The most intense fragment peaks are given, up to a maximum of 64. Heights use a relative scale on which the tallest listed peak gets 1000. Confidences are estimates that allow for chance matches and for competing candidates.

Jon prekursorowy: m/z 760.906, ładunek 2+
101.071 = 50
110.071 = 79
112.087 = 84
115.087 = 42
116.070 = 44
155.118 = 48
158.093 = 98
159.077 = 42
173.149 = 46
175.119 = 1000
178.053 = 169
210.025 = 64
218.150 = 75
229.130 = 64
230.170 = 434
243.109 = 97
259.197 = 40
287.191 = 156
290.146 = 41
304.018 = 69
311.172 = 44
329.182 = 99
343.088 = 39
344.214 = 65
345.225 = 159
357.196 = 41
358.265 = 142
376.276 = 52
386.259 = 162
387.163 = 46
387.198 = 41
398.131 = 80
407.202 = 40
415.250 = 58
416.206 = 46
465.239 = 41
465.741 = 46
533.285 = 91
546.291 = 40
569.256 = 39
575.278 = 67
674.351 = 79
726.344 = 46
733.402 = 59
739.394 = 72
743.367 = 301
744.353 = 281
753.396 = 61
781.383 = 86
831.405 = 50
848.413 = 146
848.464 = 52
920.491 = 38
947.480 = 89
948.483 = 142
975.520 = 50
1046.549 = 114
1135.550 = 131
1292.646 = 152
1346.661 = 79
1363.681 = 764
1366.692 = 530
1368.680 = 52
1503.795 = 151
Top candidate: (+229.16)-GVC(+57.02)QSSVVAGTAR (confidence 99%)
Modified residues: a TMT 6/10/11-plex tag on the N-terminus and carbamidomethylation on C3; Elemental formula: C59[13C]4H110N19[15N]O21S; Calculated mass: 1519.7980 Da; Source protein: Neurogenic locus notch homolog protein 3 (NOTCH3, Q9UM47); Residues: 91-103; Order not shown by the fragments: A9-A12
Identified fragments: 101.071 immonium Q, 112.087 immonium R-17, 158.093 y1-17, 175.119 y1, 229.130 y2-17, 230.170 cleaved tag, 259.197 a1, 287.191 b1, 329.182 internal VAGT, 358.265 a2, 386.259 b2, 387.198 y4-17, 546.291 b3, 674.351 b4, 743.367 b5-18, 744.353 b5-17, 848.413 b6, 947.480 b7, 975.520 y10, 1046.549 b8, 1135.550 y11

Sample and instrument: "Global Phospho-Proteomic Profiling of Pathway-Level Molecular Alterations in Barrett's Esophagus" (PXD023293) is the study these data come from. The sample was prepared from Homo sapiens. Recorded for this sample: material: esophageal biopsy; multiplexed: Barrett's esophagus, paired adjacent normal and non-Barrett's control biopsies. Digestion protease: trypsin. Analysis was carried out on Q Exactive HF-X. Charge deconvolution was applied to those fragments whose charge was readable.